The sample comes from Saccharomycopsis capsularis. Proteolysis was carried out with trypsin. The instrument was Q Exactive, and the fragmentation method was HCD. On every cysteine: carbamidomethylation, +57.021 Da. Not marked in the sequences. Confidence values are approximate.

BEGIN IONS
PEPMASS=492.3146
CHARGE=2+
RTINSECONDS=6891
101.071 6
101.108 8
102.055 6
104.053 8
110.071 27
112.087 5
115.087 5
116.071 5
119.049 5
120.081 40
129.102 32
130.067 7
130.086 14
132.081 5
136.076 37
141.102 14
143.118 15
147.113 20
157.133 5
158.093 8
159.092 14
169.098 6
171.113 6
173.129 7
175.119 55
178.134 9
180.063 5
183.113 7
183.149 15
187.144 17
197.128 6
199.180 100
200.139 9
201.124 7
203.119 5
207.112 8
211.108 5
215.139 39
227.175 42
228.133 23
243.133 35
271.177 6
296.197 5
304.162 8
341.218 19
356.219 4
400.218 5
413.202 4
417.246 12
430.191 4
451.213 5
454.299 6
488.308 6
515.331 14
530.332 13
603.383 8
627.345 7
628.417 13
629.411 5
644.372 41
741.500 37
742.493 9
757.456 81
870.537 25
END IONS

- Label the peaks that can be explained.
  175.119  y1 +R
304.162  y2 +E
417.246  y3 +L
530.332  y4 +L
644.372  y5 +N
757.456  y6 +L
870.537  y7 +L
227.175  b2 +LL
454.299  b4 +LN
158.093  y1-NH3
400.218  y3-NH3
627.345  y5-NH3
199.180  a2
341.218  internal-LLN
356.219  internal-LLE
102.055  E immonium
112.087  R-NH3 immonium

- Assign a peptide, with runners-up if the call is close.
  {"LLLNLLER": "99%"}

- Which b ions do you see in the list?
  b2 and b4.

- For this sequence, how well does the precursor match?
  Theoretical m/z = 492.3160, thus error = -2.9 ppm.

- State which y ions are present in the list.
  y1, y2, y3, y4, y5, y6 and y7.